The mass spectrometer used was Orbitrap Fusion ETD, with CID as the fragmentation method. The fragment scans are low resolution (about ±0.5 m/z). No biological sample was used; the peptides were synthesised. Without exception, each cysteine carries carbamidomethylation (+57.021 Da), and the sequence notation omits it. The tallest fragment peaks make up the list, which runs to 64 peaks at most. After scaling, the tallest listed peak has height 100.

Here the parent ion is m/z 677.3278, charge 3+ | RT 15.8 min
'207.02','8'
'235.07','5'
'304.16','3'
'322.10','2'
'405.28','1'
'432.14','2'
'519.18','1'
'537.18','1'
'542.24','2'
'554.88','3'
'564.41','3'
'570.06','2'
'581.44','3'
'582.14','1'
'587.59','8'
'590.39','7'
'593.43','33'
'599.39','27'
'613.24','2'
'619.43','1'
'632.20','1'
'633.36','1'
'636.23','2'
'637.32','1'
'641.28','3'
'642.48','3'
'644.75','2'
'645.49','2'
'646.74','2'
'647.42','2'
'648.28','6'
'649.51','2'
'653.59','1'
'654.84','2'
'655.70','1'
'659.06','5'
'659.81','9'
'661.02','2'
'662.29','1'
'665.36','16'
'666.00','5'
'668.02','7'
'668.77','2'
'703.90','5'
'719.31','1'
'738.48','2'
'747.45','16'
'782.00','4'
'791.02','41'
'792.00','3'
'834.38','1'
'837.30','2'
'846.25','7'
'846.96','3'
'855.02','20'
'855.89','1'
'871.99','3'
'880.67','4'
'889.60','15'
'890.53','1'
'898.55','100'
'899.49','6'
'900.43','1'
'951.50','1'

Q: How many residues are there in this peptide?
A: A total of 19 residues.

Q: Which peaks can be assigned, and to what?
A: 641.28 y6, 554.88 y10^2+, 590.39 y11^2+ +A, 703.90 y13^2+ +NL, 747.45 y14^2+ +S, 791.02 y15^2+ +S, 855.02 y16^2+ +Q, 898.55 y17^2+ +S, 599.39 y17^3+, 235.07 b2 +SF, 889.60 y17-H2O^2+, 593.43 y17-H2O^3+, 304.16 b3-H2O, 207.02 a2

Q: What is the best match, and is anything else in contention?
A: SFSQSSNLATHQTVHSGNK 99%

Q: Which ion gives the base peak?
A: m/z: 898.55 | Ion: y17^2+ | Description: the last 17 residues (SQSSNLATHQTVHSGNK), charge 2+